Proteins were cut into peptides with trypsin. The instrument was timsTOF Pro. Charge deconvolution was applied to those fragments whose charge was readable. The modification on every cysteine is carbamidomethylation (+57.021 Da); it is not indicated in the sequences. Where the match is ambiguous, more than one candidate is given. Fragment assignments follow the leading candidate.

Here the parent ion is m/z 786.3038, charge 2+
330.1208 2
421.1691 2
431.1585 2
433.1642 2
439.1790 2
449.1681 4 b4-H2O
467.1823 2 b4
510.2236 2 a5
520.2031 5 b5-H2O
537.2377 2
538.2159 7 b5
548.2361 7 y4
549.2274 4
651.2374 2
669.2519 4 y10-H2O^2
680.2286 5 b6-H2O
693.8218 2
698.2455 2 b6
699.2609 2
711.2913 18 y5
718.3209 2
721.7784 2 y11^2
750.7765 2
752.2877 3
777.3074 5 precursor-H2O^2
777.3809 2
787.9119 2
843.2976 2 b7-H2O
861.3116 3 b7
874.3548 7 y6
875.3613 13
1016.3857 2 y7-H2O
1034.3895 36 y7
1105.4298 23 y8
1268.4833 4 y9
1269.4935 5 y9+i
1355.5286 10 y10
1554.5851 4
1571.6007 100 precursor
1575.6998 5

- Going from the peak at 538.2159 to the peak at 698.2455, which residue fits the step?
  Between the peaks lies a gap of 160.0296, matching cysteine (C) with carbamidomethylation, for which the residue mass is 160.0306.

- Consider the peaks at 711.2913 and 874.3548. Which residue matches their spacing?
  For a gap of 163.0635, the match is tyrosine (Y), with residue mass 163.0633.

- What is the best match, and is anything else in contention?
  1. ESSYACYYDEER [very strong, 99%]

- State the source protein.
  Legumain (Lgmn, O89017), residues 216 to 227.

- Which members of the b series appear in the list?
  b4, b5, b6 and b7.

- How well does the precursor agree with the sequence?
  Computed m/z 786.3014, giving +3.1 ppm error.

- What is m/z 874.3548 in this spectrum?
  The peak at m/z 874.3548 comes from y6, that is, the last 6 residues (YYDEER), charge 1+.